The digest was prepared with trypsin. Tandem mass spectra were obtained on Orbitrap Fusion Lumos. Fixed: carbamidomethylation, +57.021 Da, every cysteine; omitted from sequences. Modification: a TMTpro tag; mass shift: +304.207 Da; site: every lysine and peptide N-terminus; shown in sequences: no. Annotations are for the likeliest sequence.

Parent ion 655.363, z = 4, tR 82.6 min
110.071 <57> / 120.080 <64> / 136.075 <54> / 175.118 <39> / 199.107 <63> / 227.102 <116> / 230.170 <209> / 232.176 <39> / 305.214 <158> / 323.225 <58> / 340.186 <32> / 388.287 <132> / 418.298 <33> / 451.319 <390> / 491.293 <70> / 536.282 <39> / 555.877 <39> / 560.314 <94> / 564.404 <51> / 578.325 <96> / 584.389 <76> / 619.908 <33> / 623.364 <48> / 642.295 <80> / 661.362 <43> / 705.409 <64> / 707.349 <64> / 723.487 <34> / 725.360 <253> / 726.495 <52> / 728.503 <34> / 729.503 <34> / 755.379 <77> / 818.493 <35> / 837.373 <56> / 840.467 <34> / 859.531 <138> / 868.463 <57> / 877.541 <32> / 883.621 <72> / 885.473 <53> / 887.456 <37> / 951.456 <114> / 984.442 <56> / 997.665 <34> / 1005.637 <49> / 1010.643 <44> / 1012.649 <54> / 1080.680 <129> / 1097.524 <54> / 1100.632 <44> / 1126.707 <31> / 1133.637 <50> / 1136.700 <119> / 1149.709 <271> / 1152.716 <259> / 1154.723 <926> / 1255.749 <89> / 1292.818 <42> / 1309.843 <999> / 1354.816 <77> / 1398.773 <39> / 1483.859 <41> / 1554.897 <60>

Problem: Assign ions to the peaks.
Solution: y1 +K = 451.319; y2 +K = 883.621; y3 +N = 997.665; y4 +E = 1126.707; y5 +E = 1255.749; y6 +V = 1354.816; y7 +E = 1483.859; y8 +A = 1554.897; b1 +W = 491.293; b2 +S = 578.325; b3 +M(ox) = 725.360; b5 +PE = 951.456; b2-18 = 560.314; b3-64 = 661.362; b3-18 = 707.349; b5-64 = 887.456; int. PEL = 340.186; whole tag = 305.214

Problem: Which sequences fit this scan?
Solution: WSM(ox)PELAEVEENKK
Chance of being right: 99%
Lower-ranked matches: none

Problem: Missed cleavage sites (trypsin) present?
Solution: 1 found, after K13.

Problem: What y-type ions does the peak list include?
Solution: y1, y2, y3, y4, y5, y6, y7 and y8.